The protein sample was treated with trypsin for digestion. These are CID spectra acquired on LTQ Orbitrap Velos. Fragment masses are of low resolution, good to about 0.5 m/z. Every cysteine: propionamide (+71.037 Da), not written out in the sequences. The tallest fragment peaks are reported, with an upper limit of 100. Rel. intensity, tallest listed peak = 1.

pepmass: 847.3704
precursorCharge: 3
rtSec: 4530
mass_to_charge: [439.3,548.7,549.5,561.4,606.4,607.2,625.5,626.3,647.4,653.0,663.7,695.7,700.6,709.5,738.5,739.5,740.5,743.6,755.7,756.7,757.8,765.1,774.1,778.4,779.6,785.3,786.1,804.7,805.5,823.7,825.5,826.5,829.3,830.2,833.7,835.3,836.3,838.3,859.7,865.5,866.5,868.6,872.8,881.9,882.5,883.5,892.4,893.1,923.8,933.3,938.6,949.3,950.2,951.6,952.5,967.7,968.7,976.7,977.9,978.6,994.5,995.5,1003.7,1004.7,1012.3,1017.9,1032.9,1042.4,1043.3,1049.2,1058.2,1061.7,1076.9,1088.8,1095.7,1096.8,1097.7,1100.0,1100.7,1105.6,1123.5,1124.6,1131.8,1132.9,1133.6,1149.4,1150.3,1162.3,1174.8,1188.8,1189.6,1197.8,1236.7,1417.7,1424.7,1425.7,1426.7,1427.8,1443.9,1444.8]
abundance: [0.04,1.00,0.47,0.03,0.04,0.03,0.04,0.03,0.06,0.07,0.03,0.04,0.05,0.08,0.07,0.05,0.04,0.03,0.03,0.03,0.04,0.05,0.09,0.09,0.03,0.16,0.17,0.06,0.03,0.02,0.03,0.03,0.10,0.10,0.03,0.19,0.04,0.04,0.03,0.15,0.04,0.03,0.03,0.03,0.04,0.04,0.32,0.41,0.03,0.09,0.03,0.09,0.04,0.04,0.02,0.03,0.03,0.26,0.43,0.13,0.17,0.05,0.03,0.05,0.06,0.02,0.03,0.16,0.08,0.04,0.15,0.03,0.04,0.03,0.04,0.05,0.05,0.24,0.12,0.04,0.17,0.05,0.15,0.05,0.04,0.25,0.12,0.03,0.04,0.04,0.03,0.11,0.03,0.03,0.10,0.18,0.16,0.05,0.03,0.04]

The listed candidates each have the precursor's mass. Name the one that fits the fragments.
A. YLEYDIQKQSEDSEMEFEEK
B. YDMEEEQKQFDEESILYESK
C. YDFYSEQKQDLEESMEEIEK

Candidate C: YDFYSEQKQDLEESMEEIEK. Series b and y, matched ions: 6 for A, 10 for B and 27 for C.

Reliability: near certain
Fragment matches: {"y5+": 647.4, "b11++": 709.5, "b12++": 774.1, "y6+": 778.4, "y6+ 13C": 779.6, "b6+": 805.5, "b13-H2O++": 829.3, "y7+": 865.5, "y7+ 13C": 866.5, "y14++": 868.6, "b7+ or y15++": 933.3, "y16++": 976.7, "y8+": 994.5, "y8+ 13C": 995.5, "y17++": 1058.2, "b8+": 1061.7, "y9+": 1123.5, "y9+ 13C": 1124.6, "y18++": 1131.8, "b19++": 1197.8, "y10+": 1236.7, "b11+": 1417.7}